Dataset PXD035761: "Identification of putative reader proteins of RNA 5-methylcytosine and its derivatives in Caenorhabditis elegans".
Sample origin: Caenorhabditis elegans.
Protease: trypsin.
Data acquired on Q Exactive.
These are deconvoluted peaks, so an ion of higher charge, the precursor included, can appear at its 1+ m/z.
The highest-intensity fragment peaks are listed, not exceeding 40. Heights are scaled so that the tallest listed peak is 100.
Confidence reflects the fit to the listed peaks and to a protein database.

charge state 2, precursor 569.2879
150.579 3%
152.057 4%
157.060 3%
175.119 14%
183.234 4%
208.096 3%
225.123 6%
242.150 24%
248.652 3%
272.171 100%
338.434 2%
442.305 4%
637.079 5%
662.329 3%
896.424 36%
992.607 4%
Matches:
  LQYAFQDPR (very strong, 99%)
Monoisotopic mass: 1136.5615 Da | Error: -0.2 ppm | Explained intensity: 84% | Bond coverage: 4 of 8 | Protein match: Rho-associated protein kinase let-502 (let-502, P92199) | Position in protein: 131-139 | Protein's organism: Caenorhabditis elegans
Fragment ions: 175.12 -> y1 | 225.12 -> b2-NH3 | 242.15 -> b2 | 272.17 -> y2 | 662.33 -> y5 | 896.42 -> y7